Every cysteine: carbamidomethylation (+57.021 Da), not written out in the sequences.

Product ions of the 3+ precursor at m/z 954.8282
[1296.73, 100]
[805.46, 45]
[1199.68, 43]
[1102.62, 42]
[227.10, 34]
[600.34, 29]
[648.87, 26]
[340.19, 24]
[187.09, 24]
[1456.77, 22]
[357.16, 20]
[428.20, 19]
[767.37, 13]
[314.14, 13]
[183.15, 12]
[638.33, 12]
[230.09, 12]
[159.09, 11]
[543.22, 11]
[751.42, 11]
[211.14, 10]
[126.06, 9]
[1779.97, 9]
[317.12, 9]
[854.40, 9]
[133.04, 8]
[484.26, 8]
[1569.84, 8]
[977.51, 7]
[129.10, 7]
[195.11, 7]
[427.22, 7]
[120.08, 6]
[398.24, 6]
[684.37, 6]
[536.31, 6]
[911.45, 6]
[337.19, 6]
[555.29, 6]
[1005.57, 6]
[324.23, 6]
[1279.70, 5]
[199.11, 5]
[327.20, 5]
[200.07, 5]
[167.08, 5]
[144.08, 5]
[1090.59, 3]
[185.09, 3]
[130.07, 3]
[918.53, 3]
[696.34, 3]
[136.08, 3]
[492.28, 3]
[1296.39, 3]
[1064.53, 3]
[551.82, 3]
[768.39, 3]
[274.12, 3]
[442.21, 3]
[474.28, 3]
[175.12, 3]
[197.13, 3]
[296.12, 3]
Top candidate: (+43.01)-WSPELPVCAPIICPPPSIPTFATLR
Confidence in the match: highly likely
Modified residues: carbamylation on the N-terminus | Molecular formula: C132H204N32O35S2 | Calculated mass: 2861.4608 Da | Intensity explained: 80% | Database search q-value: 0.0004 | Protein match: Beta-2-glycoprotein 1 (APOH, P02749) | Protein's organism: Homo sapiens | Stretches of unproven order: P3-E4, L5-A9, P10-I11, P19-L24
Explained peaks:
- 1296.73: y12
- 805.46: y7
- 1199.68: y11
- 1102.62: y10
- 227.10: PE internal
- 600.34: y11^2
- 648.87: y12^2
- 340.19: PEL internal
- 1456.77: y13
- 357.16: PVC internal
- 428.20: PVCA internal
- 314.14: SPE internal
- 183.15: LP-28 internal
- 638.33: PVCAPI internal
- 230.09: b1
- 159.09: W immonium
- 543.22: b4
- 211.14: LP internal
- 1779.97: y16
- 317.12: b2
- 133.04: C(cam) immonium
- 484.26: PIIC internal
- 1569.84: y14
- 195.11: PP internal
- 427.22: SPEL internal
- 120.08: F immonium
- 536.31: PELPV internal
- 1005.57: y9
- 324.23: PII internal
- 1279.70: y12-17
- 199.11: PT internal
- 167.08: SP-18 internal
- 185.09: SP internal
- 918.53: y8
- 696.34: PELPVC internal
- 492.28: PPPSI internal
- 551.82: y10^2
- 274.12: IC internal
- 442.21: CAPI internal
- 175.12: y1
- 197.13: PV internal
- 296.12: SPE-18 internal

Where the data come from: The sample originates from Homo sapiens. Protein cleavage by trypsin. Instrument used: Q Exactive HF. Fragmentation used: HCD.